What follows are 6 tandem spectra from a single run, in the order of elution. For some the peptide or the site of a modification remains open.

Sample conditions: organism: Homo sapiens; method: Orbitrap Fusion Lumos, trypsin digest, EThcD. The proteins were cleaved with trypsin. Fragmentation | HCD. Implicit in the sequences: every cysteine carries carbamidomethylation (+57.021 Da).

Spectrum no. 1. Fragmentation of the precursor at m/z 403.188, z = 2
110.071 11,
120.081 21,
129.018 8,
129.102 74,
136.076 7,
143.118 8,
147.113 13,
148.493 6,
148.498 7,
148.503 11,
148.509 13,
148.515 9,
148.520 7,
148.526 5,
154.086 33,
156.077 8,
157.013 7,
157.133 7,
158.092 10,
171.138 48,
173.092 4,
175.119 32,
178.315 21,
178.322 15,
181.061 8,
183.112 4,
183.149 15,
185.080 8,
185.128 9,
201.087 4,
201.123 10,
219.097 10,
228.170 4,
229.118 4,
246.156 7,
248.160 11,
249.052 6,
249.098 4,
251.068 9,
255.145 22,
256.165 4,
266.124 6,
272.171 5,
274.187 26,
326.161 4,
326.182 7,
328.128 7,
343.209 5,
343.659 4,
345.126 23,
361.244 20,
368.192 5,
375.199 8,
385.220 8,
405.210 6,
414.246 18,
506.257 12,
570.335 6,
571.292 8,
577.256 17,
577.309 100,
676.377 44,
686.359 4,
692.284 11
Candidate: LDSDEAR
Reliability: weak
Annotation:
110.071 11 = ?,
120.081 21 = ?,
129.018 8 = ?,
129.102 74 = ?,
136.076 7 = ?,
143.118 8 = ?,
147.113 13 = ?,
148.493 6 = ?,
148.498 7 = ?,
148.503 11 = ?,
148.509 13 = ?,
148.515 9 = ?,
148.520 7 = ?,
148.526 5 = ?,
154.086 33 = ?,
156.077 8 = ?,
157.013 7 = ?,
157.133 7 = ?,
158.092 10 = y1-NH3,
171.138 48 = ?,
173.092 4 = ?,
175.119 32 = y1,
178.315 21 = ?,
178.322 15 = ?,
181.061 8 = ?,
183.112 4 = ?,
183.149 15 = ?,
185.080 8 = ?,
185.128 9 = ?,
201.087 4 = ?,
201.123 10 = a2,
219.097 10 = ?,
228.170 4 = ?,
229.118 4 = b2,
246.156 7 = y2,
248.160 11 = ?,
249.052 6 = ?,
249.098 4 = ?,
251.068 9 = ?,
255.145 22 = ?,
256.165 4 = ?,
266.124 6 = ?,
272.171 5 = ?,
274.187 26 = ?,
326.161 4 = ?,
326.182 7 = ?,
328.128 7 = ?,
343.209 5 = ?,
343.659 4 = ?,
345.126 23 = ?,
361.244 20 = ?,
368.192 5 = ?,
375.199 8 = y3,
385.220 8 = ?,
405.210 6 = ?,
414.246 18 = ?,
506.257 12 = ?,
570.335 6 = ?,
571.292 8 = ?,
577.256 17 = y5,
577.309 100 = ?,
676.377 44 = ?,
686.359 4 = ?,
692.284 11 = y6

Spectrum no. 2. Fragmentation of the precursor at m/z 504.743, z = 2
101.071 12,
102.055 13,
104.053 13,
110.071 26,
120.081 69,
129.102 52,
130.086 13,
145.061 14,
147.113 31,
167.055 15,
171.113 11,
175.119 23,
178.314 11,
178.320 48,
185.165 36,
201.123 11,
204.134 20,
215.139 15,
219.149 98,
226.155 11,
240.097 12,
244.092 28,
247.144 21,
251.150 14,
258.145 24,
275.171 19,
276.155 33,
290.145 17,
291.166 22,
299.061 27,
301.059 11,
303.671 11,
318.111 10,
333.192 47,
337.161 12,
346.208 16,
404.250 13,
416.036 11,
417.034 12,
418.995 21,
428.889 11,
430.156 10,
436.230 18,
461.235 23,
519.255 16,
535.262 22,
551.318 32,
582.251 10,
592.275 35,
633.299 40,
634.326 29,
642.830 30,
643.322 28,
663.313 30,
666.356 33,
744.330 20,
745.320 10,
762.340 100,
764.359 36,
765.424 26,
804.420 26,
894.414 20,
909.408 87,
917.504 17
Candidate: VFENGEWK
Reliability: strong
PTMs: none; Monoisotopic mass: 1007.4712 Da; Share of listed intensity explained: 38%; Backbone bonds with an ion: 6 of 7
Annotation:
101.071 12 = ?,
102.055 13 = imm E,
104.053 13 = ?,
110.071 26 = ?,
120.081 69 = imm F,
129.102 52 = y1-H2O,
130.086 13 = y1-NH3,
145.061 14 = ?,
147.113 31 = y1,
167.055 15 = ?,
171.113 11 = ?,
175.119 23 = ?,
178.314 11 = ?,
178.320 48 = ?,
185.165 36 = ?,
201.123 11 = ?,
204.134 20 = ?,
215.139 15 = ?,
219.149 98 = a2,
226.155 11 = ?,
240.097 12 = ?,
244.092 28 = ?,
247.144 21 = b2,
251.150 14 = ?,
258.145 24 = ?,
275.171 19 = ?,
276.155 33 = ?,
290.145 17 = ?,
291.166 22 = ?,
299.061 27 = ?,
301.059 11 = ?,
303.671 11 = ?,
318.111 10 = ?,
333.192 47 = y2,
337.161 12 = ?,
346.208 16 = ?,
404.250 13 = ?,
416.036 11 = ?,
417.034 12 = ?,
418.995 21 = ?,
428.889 11 = ?,
430.156 10 = int. ENGE,
436.230 18 = ?,
461.235 23 = ?,
519.255 16 = y4,
535.262 22 = ?,
551.318 32 = ?,
582.251 10 = ?,
592.275 35 = ?,
633.299 40 = y5,
634.326 29 = ?,
642.830 30 = ?,
643.322 28 = ?,
663.313 30 = ?,
666.356 33 = ?,
744.330 20 = y6-H2O,
745.320 10 = y6-NH3,
762.340 100 = y6,
764.359 36 = ?,
765.424 26 = ?,
804.420 26 = ?,
894.414 20 = ?,
909.408 87 = y7,
917.504 17 = ?
Likely co-fragmented peptide: TPHQAVITAMDAAGK, 3+, precursor 504.26. Ions: y2 204.134 | y3 275.171 | y4 346.208 | y5 461.235 | b5 535.262 | y6 592.275 | b6 634.326 | y7 663.313 | y8 764.359

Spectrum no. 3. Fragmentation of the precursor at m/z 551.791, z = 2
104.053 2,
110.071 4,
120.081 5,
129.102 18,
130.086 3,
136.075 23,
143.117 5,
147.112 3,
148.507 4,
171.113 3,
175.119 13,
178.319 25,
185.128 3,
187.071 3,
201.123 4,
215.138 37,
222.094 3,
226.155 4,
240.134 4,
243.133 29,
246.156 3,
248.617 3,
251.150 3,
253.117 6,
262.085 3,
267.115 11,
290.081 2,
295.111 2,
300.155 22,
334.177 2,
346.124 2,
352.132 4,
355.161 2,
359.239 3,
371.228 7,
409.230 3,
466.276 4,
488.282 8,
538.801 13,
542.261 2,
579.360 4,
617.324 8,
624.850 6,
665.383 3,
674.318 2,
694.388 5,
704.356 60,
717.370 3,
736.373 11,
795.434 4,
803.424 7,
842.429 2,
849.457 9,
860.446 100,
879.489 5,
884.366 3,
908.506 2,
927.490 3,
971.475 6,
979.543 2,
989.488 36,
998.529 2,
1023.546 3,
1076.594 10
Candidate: unassigned

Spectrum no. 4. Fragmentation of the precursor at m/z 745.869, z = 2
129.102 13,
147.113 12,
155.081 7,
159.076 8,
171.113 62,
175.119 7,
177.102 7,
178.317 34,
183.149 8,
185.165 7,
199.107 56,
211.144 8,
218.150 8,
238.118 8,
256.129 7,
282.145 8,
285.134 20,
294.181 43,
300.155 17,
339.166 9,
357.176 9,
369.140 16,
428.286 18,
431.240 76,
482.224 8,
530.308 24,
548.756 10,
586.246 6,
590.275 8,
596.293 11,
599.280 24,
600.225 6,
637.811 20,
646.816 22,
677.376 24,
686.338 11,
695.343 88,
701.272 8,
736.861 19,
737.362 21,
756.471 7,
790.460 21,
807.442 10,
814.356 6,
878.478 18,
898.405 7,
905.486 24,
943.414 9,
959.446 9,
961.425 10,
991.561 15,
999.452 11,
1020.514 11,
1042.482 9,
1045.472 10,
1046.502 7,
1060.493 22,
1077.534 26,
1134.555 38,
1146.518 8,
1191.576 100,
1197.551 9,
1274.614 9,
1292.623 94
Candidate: unassigned

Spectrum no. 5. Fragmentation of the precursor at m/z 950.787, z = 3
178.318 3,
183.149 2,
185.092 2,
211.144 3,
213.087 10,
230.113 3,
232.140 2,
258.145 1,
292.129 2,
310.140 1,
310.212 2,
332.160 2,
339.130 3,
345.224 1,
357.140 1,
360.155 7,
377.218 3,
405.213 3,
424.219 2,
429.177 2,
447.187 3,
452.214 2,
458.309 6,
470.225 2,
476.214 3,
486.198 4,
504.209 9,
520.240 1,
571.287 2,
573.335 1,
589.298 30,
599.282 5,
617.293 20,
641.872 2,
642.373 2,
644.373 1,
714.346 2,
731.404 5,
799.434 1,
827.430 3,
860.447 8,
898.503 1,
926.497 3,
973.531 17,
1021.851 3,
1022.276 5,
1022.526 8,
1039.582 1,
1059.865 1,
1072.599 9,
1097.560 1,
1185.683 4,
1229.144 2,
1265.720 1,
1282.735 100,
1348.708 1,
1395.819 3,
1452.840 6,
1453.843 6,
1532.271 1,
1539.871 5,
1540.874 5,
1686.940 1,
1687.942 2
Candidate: unidentified

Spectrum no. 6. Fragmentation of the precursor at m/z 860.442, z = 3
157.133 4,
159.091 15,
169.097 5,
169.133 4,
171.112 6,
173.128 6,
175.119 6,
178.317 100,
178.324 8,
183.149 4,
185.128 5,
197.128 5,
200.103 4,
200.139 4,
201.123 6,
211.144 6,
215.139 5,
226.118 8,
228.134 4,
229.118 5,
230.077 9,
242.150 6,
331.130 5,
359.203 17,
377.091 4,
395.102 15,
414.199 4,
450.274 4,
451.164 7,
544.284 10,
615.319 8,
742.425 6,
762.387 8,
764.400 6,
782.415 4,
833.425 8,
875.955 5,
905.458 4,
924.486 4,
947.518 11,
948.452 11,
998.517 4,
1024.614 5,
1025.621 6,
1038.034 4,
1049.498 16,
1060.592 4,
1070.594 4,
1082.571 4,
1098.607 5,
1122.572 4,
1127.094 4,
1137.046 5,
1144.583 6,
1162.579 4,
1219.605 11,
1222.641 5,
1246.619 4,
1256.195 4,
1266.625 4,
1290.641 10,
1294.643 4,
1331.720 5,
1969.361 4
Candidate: DNPPPGVSLDAILAGLTDAFAGQPSR
Reliability: very strong
PTMs: none; Monoisotopic mass: 2578.3027 Da; Share of listed intensity explained: 27%; Backbone bonds with an ion: 13 of 25
Annotation:
157.133 4 = ?,
159.091 15 = ?,
169.097 5 = ?,
169.133 4 = ?,
171.112 6 = ?,
173.128 6 = ?,
175.119 6 = y1,
178.317 100 = ?,
178.324 8 = ?,
183.149 4 = ?,
185.128 5 = ?,
197.128 5 = ?,
200.103 4 = ?,
200.139 4 = ?,
201.123 6 = ?,
211.144 6 = ?,
215.139 5 = ?,
226.118 8 = ?,
228.134 4 = ?,
229.118 5 = ?,
230.077 9 = b2,
242.150 6 = int. LAG,
331.130 5 = ?,
359.203 17 = y3,
377.091 4 = ?,
395.102 15 = ?,
414.199 4 = ?,
450.274 4 = ?,
451.164 7 = ?,
544.284 10 = y5,
615.319 8 = y6,
742.425 6 = ?,
762.387 8 = y7,
764.400 6 = ?,
782.415 4 = ?,
833.425 8 = y8,
875.955 5 = ?,
905.458 4 = ?,
924.486 4 = ?,
947.518 11 = ?,
948.452 11 = y9,
998.517 4 = ?,
1024.614 5 = ?,
1025.621 6 = ?,
1038.034 4 = ?,
1049.498 16 = y10,
1060.592 4 = ?,
1070.594 4 = ?,
1082.571 4 = ?,
1098.607 5 = ?,
1122.572 4 = ?,
1127.094 4 = y23++,
1137.046 5 = ?,
1144.583 6 = y11-H2O,
1162.579 4 = y11,
1219.605 11 = y12,
1222.641 5 = ?,
1246.619 4 = ?,
1256.195 4 = ?,
1266.625 4 = ?,
1290.641 10 = y13,
1294.643 4 = ?,
1331.720 5 = ?,
1969.361 4 = ?